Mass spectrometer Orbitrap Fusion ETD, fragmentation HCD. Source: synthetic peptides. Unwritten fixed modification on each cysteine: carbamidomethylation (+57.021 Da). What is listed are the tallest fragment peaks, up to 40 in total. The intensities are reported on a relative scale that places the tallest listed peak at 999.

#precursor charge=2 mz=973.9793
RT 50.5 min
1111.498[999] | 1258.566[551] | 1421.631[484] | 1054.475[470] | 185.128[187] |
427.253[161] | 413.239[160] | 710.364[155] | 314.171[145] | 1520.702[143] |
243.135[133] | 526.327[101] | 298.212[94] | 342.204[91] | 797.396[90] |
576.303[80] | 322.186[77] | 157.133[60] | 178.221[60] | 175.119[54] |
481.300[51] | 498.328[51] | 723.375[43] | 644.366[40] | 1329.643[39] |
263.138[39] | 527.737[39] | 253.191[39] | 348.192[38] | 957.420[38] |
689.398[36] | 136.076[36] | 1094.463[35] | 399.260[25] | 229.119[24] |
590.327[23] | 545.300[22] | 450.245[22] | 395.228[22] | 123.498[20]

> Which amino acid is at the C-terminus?
R, that is, arginine.

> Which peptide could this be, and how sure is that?
  LALEVYFGPCSPYQFR (confidence 0.99)

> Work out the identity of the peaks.
175.119 is y1; 322.186 is y2; 450.245 is y3; 710.364 is y5; 797.396 is y6; 957.420 is y7; 1054.475 is y8; 527.737 is y8++; 1111.498 is y9; 1258.566 is y10; 1421.631 is y11; 1520.702 is y12; 185.128 is b2; 298.212 is b3; 427.253 is b4; 526.327 is b5; 1094.463 is y9-NH3; 157.133 is a2; 399.260 is a4; 498.328 is a5; 229.119 is int EV; 243.135 is int LE; 263.138 is int VY; 314.171 is int ALE; 342.204 is int LEV; 413.239 is int ALEV; 136.076 is Imm-Y

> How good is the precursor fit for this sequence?
With a calculated m/z of 973.9771, the error comes to +2.3 ppm.

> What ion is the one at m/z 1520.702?
The peak at m/z 1520.702 comes from y12, that is, the last 12 residues (VYFGPCSPYQFR), charge 1+.

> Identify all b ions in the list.
b2, b3, b4 and b5.